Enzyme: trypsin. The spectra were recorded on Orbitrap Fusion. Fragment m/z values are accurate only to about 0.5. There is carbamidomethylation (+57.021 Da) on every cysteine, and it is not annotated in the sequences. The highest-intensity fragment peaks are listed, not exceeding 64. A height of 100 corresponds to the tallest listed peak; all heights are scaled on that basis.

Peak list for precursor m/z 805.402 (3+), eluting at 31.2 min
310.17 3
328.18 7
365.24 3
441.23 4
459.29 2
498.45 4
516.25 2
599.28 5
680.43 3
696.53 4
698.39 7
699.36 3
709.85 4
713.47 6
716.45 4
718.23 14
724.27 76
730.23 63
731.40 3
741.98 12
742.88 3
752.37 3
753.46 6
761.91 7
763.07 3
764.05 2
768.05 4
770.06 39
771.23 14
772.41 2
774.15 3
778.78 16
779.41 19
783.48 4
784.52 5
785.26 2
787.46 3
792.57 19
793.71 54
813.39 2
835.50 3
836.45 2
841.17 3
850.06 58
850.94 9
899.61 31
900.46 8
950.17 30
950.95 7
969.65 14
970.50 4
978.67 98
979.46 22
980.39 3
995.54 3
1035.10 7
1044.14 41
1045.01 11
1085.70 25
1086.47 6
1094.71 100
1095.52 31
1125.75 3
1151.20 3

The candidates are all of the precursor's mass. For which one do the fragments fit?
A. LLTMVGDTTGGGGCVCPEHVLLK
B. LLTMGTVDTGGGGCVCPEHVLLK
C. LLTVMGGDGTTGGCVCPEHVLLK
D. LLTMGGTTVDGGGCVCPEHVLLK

Answer: B (LLTMGTVDTGGGGCVCPEHVLLK). b and y ions that find a matching peak: 14 for A, 17 for B, 9 for C and 13 for D.

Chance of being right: 0.99
Annotated peaks:
* 1094.71 = y9 or y21++
* 978.67 = y19++
* 730.23 = y21+++
* 850.06 = y16++
* 1044.14 = y20++
* 899.61 = y17++
* 950.17 = y18++
* 792.57 = y15++
* 969.65 = y19-H2O++
* 741.98 = y14++
* 698.39 = b7-H2O
* 328.18 = b3
* 713.47 = y13++
* 599.28 = b6-H2O
* 441.23 = b4-H2O
* 716.45 = b7
* 995.54 = y8
* 835.50 = y7
* 1151.20 = y22++
* 310.17 = b3-H2O
* 699.36 = b7-H2O M+1
* 516.25 = b5
* 813.39 = b8-H2O
* 459.29 = b4